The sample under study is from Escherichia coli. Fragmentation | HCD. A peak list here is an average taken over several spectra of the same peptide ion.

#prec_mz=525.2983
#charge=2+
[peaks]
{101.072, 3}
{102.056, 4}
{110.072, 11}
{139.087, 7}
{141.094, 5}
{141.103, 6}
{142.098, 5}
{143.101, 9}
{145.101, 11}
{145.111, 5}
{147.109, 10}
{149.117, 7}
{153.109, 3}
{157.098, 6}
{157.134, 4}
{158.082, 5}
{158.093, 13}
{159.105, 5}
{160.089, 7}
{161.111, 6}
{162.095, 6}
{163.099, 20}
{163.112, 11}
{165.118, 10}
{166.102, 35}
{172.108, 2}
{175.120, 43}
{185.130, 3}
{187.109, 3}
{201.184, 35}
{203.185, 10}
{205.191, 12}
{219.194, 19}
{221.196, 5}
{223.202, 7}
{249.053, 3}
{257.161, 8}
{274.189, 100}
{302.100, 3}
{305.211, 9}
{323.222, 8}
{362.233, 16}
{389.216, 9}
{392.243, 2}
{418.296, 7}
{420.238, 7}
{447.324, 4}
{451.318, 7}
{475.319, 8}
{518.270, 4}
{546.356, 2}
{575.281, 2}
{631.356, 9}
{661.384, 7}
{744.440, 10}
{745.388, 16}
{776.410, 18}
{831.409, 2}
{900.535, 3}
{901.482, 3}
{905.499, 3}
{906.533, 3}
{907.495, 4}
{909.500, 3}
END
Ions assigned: y2 = 274.189 | y1 = 175.120 | b5 = 776.410 | b1 = 362.233 | y1-NH3 = 158.093 | y3 = 389.216 | whole tag = 305.211 | b2 = 475.319 | y2-NH3 = 257.161 | b4 = 661.384 | a2 = 447.324 | int(ADD) = 302.100 | b3 = 546.356 | y5 = 575.281
Peptide matches:
1. [iTRAQ8plex]-GIADDVR (prob. 0.99)
Modified residues: an iTRAQ 8-plex tag on the N-terminus
Elemental formula: C37[13C]7H76N13[15N]O15
Monoisotopic mass: 1048.5820 Da
Bond coverage: 6 of 6
Organism: Escherichia coli
Residues the ladder does not order: none